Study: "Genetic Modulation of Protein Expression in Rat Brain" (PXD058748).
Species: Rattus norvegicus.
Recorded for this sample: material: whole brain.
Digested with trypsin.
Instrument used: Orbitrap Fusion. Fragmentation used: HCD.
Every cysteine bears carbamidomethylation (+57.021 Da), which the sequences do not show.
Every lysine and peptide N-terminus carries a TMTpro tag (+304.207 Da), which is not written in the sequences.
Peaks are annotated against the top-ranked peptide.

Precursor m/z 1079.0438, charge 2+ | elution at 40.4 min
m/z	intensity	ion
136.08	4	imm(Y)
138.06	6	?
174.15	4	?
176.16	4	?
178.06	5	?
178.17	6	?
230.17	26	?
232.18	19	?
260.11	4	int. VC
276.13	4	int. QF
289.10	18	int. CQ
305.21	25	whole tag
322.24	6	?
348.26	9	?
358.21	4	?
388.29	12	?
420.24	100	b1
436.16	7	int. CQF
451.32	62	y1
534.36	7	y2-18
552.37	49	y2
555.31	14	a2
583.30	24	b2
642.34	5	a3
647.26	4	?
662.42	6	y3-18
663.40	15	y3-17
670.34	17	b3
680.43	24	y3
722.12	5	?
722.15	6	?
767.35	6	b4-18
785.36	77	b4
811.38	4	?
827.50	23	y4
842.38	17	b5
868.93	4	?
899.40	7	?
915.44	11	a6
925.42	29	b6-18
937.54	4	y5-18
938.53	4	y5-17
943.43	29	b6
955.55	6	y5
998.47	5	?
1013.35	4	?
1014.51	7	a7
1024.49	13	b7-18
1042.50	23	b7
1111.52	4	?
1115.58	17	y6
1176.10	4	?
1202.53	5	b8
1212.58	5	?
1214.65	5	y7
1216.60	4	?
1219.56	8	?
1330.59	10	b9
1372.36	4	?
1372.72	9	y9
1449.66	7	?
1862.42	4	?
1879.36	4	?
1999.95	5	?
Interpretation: DYSDGTVCQFQTK, probability 99%
Mods: only the fixed ones
Precursor error: +1.2 ppm
Bonds covered: 12 of 12
From protein: Golgin A7 family, member B (Golga7b, A0ABK0LAJ0)
Protein's organism: Rattus norvegicus
Observed mass: 2156.073 Da